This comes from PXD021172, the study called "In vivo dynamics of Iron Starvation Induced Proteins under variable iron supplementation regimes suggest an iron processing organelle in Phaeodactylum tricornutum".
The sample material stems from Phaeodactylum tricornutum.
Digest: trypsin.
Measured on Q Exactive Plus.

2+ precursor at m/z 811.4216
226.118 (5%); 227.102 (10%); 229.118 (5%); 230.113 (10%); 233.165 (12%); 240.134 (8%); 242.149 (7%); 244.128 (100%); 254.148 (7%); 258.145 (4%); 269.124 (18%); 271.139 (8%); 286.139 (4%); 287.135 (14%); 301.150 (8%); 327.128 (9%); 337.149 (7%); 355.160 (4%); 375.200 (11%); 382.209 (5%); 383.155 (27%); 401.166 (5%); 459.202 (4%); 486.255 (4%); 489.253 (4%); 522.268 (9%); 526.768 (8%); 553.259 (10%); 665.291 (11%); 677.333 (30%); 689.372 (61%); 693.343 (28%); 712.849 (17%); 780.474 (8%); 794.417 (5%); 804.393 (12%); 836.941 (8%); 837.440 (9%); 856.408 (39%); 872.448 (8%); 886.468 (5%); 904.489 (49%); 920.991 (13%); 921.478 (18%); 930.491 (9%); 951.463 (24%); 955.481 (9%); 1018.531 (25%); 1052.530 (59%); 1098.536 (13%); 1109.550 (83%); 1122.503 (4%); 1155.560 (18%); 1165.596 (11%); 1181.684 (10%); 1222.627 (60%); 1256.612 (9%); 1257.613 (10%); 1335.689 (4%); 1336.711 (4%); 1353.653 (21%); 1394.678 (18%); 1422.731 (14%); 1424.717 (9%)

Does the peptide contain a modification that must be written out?
No, none to report.

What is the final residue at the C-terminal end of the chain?
R, arginine.

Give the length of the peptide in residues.
15 residues long.

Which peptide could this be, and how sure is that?
1. AQSIGFNPTALFAER (0.99)

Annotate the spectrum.
375.200 -> y3, 522.268 -> y4, 904.489 -> y8, 1018.531 -> y9, 1165.596 -> y10, 1222.627 -> y11, 1335.689 -> y12, 1422.731 -> y13, 287.135 -> b3, 689.372 -> y6-17, 886.468 -> y8-18, 269.124 -> b3-18, 382.209 -> b4-18, 240.134 -> int. SIG-18, 258.145 -> int. SIG

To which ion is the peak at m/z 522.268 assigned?
At m/z 522.268: y4, corresponding to the last 4 residues (FAER), charge 1+.

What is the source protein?
Translation initiation factor eIF2B subunit epsilon (PHATRDRAFT_46479, B7G1D3), residues 514 to 528.